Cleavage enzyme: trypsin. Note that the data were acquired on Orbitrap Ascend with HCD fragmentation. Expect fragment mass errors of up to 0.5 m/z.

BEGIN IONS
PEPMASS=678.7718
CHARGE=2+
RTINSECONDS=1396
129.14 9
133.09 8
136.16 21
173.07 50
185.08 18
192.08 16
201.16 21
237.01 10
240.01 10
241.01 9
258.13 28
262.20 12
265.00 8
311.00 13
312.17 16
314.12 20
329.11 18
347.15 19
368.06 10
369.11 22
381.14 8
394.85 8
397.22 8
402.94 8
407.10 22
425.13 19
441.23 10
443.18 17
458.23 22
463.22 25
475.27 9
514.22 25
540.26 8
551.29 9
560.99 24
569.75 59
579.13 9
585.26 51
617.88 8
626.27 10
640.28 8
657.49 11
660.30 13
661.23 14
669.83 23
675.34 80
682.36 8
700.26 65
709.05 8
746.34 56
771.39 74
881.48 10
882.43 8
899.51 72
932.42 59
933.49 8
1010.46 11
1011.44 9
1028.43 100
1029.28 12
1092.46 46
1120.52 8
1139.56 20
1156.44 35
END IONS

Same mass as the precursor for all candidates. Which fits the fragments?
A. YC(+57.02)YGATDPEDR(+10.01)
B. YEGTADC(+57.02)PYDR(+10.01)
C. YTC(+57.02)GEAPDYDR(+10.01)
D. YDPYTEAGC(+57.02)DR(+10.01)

C fits best.

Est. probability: 99%
Labelled peaks:
675.34: y5
932.42: y8
746.34: y6
1092.46: y9
463.22: y3
669.83: prec-H2O++
407.10: b3-H2O
425.13: b3
185.08: y1
933.49: y8 M+1
397.22: a3
265.00: b2
682.36: b6